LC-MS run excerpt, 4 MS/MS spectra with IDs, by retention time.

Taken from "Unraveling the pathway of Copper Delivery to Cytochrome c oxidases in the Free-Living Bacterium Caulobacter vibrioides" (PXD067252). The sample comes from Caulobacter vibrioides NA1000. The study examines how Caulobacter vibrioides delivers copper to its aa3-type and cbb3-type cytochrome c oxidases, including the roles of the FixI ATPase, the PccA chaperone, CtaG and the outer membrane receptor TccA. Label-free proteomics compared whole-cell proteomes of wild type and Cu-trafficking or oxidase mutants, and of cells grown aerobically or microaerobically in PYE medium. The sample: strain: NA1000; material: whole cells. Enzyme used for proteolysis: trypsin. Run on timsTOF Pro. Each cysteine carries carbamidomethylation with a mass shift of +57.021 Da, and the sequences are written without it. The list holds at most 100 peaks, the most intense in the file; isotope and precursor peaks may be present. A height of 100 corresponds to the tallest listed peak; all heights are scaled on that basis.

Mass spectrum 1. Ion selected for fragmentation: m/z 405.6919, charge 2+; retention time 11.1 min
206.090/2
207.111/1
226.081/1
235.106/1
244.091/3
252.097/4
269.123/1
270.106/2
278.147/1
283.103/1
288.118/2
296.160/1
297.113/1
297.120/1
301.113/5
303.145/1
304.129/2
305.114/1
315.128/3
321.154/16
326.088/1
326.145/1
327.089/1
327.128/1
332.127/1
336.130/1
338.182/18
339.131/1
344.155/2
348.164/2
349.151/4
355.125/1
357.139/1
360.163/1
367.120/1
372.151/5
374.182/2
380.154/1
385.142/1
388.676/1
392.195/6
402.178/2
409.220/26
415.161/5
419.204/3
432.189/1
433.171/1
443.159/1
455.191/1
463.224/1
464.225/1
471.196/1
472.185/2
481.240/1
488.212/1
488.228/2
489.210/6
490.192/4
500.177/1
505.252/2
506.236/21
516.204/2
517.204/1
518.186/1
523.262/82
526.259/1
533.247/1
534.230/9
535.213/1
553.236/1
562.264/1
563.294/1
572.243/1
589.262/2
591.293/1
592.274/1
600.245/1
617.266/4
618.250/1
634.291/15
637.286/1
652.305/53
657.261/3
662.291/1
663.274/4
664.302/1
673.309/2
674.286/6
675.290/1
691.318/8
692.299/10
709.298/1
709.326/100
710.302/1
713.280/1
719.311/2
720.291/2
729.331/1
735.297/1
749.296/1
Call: TGENAYR
Assignment confidence: 99%
Elemental formula: C33H51N11O13; Matched intensity: 76%; Residues whose order the peaks leave open: Y6-R7
Peak assignments: 338.182 -> y2+ | 409.220 -> y3+ | 523.262 -> y4+ | 652.305 -> y5+ | 709.326 -> y6+ | 288.118 -> b3+ | 321.154 -> y2-NH3+ | 392.195 -> y3-NH3+ | 505.252 -> y4-H2O+ | 506.236 -> y4-NH3+ | 634.291 -> y5-H2O+ | 691.318 -> y6-H2O+ | 692.299 -> y6-NH3+ | 270.106 -> b3-H2O+ | 455.191 -> b5-H2O+ | 618.250 -> b6-H2O+ | 207.111 -> AY-CO internal | 226.081 -> EN-H2O internal | 235.106 -> AY internal | 244.091 -> EN internal | 283.103 -> GEN-H2O internal | 297.120 -> ENA-H2O internal | 301.113 -> GEN internal | 315.128 -> ENA internal | 349.151 -> NAY internal | 372.151 -> GENA internal

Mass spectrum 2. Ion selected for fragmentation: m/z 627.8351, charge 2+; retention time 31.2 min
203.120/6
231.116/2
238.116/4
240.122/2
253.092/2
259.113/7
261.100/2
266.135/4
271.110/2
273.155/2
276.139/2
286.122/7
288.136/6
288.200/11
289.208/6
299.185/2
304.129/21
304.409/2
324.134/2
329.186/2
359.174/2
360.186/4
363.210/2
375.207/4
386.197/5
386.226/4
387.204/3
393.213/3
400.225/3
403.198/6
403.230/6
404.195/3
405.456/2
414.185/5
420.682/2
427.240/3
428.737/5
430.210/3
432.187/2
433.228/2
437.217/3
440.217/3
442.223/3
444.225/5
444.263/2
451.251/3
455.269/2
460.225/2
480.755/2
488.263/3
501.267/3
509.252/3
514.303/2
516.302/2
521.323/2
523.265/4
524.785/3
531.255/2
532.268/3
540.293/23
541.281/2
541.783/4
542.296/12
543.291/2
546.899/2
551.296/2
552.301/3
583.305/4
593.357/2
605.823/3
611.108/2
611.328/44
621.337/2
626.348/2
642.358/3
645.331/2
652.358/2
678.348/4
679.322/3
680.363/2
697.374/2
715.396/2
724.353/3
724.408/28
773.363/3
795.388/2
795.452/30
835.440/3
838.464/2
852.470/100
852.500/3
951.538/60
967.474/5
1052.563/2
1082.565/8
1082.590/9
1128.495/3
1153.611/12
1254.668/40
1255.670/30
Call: TAMVGAIAHDLR
Assignment confidence: 99%
Elemental formula: C53H91N17O16S; Matched intensity: 70%; Residues whose order the peaks leave open: L11-R12
Peak assignments: 288.200 -> y2+ | 403.230 -> y3+ | 540.293 -> y4+ | 611.328 -> y5+ | 724.408 -> y6+ | 795.452 -> y7+ | 852.470 -> y8+ | 951.538 -> y9+ | 1082.590 -> y10+ | 541.783 -> y10++ | 1153.611 -> y11+ | 304.129 -> b3+ | 403.198 -> b4+ | 460.225 -> b5+ | 531.255 -> b6+ | 967.474 -> b10+ | 386.197 -> y3-NH3+ | 523.265 -> y4-NH3+ | 835.440 -> y8-NH3+ | 286.122 -> b3-H2O+ | 697.374 -> b8-H2O+ | 276.139 -> a3+ | 375.207 -> a4+ | 1254.668 -> p+ | 203.120 -> MV-CO internal | 231.116 -> MV internal | 253.092 -> HD internal | 288.136 -> MVG internal | 359.174 -> AMVG internal | 437.217 -> IAHD internal | 1255.670 -> p+ isotope

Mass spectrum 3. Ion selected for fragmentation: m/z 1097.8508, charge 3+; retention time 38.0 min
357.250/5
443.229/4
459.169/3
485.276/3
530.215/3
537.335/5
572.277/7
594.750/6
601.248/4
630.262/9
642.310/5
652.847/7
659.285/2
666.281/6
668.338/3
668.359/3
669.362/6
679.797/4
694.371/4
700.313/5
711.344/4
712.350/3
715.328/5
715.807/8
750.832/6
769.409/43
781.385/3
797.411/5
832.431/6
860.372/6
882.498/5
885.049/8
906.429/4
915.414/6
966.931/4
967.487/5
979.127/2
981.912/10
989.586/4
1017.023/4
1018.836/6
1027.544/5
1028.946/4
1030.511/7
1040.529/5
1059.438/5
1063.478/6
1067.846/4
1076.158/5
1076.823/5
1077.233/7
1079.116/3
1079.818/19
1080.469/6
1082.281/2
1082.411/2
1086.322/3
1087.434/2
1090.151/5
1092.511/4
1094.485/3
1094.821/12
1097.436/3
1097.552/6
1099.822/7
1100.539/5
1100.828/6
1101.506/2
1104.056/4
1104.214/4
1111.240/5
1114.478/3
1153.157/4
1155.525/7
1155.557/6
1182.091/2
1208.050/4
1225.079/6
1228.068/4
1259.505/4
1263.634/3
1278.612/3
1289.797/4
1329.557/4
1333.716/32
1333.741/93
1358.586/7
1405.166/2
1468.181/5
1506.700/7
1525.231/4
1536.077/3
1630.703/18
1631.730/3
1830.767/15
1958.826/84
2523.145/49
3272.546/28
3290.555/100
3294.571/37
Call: SQGDRDEAAEEAVAAEAEEPPVSALPGEELPK
Assignment confidence: 90%
Elemental formula: C138H219N37O56; Matched intensity: 36%; Residues whose order the peaks leave open: S1-D6, E7-E10, E16-E19, P20-A24, P26-E29, L30-K32
Peak assignments: 357.250 -> y3+ | 769.409 -> y7+ | 882.498 -> y8+ | 1333.741 -> y13+ | 967.487 -> y19++ | 1017.023 -> y20++ | 659.285 -> b6+ | 1059.438 -> b10+ | 530.215 -> b10++ | 594.750 -> b11++ | 1259.505 -> b12+ | 630.262 -> b12++ | 1358.586 -> b13+ | 679.797 -> b13++ | 750.832 -> b15++ | 1958.826 -> b19+ | 2523.145 -> b25+ | 1468.181 -> b29++

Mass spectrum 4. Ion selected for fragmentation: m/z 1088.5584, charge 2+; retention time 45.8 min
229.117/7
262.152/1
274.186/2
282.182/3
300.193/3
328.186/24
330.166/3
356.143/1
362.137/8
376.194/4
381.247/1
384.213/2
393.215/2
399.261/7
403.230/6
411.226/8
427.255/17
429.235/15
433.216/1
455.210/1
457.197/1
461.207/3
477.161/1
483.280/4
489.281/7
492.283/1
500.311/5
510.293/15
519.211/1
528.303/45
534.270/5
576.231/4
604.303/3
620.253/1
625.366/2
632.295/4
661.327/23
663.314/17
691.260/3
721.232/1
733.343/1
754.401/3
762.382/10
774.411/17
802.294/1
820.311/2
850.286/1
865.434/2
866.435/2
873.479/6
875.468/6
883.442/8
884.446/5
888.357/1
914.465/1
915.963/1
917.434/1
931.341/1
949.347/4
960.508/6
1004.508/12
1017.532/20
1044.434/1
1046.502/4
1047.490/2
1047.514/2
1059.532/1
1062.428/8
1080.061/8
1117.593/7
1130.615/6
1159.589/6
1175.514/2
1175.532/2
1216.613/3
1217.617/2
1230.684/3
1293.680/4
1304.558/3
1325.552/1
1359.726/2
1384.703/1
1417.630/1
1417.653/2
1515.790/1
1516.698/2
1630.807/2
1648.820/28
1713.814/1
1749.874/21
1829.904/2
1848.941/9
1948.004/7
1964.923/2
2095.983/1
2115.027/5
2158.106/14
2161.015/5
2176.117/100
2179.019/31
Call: VEVVTPEEYLGSVIGDLNSR
Assignment confidence: 99%
Elemental formula: C95H154N24O34; Matched intensity: 66%; Residues whose order the peaks leave open: V1-E2, P6-E7, S19-R20
Peak assignments: 262.152 -> y2+ | 376.194 -> y3+ | 489.281 -> y4+ | 604.303 -> y5+ | 661.327 -> y6+ | 774.411 -> y7+ | 873.479 -> y8+ | 960.508 -> y9+ | 1017.532 -> y10+ | 1130.615 -> y11+ | 1293.680 -> y12+ | 1648.820 -> y15+ | 1749.874 -> y16+ | 1848.941 -> y17+ | 1948.004 -> y18+ | 229.117 -> b2+ | 328.186 -> b3+ | 427.255 -> b4+ | 528.303 -> b5+ | 754.401 -> b7+ | 883.442 -> b8+ | 1046.502 -> b9+ | 1159.589 -> b10+ | 1216.613 -> b11+ | 1515.790 -> b14+ | 1630.807 -> y15-H2O+ | 915.963 -> y17-H2O++ | 510.293 -> b5-H2O+ | 865.434 -> b8-H2O+ | 1384.703 -> b13-H2O+ | 300.193 -> a3+ | 399.261 -> a4+ | 500.311 -> a5+ | 2176.117 -> p+ | 356.143 -> PEE internal | 429.235 -> EVVT internal | 519.211 -> PEEY internal | 632.295 -> PEEYL internal | 866.435 -> b8-H2O+ isotope | 884.446 -> b8+ isotope | 1047.514 -> b9+ isotope | 1217.617 -> b11+ isotope